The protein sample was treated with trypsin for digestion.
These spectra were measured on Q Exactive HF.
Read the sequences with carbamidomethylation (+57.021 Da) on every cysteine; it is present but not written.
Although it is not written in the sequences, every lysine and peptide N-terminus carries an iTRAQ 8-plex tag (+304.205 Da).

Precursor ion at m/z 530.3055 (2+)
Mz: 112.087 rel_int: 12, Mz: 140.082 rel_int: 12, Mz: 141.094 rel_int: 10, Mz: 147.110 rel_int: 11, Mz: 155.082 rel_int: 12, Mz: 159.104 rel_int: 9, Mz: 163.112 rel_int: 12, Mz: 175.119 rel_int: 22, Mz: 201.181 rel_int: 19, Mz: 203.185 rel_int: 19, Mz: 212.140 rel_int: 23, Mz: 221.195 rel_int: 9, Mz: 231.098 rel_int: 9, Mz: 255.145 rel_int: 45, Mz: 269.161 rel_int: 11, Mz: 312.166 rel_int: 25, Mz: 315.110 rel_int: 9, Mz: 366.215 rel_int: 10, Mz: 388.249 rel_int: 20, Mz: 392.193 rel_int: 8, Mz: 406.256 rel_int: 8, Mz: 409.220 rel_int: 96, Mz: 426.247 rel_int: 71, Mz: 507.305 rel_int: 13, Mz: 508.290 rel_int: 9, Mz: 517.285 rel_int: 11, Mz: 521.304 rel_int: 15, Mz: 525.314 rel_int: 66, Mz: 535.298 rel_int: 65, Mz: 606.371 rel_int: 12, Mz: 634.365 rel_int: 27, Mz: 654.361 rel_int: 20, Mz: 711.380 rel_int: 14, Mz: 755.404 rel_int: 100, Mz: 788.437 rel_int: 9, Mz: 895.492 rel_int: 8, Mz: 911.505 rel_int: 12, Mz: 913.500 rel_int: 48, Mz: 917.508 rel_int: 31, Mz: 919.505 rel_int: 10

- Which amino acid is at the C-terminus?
  Arginine, symbol R.

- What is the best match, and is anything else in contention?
  TEVPGPR, probability 0.98

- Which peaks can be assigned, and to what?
  - 112.087: immonium R-NH3
- 155.082: internal PG
- 175.119: y1
- 255.145: y2-NH3
- 312.166: y3-NH3
- 406.256: b1
- 409.220: y4-NH3
- 426.247: y4
- 507.305: a2
- 508.290: y5-NH3
- 517.285: b2-H2O
- 521.304: precursor-H2O++
- 525.314: y5
- 535.298: b2
- 606.371: a3
- 634.365: b3
- 654.361: y6
- 788.437: b5

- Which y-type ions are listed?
  y1, y4, y5 and y6.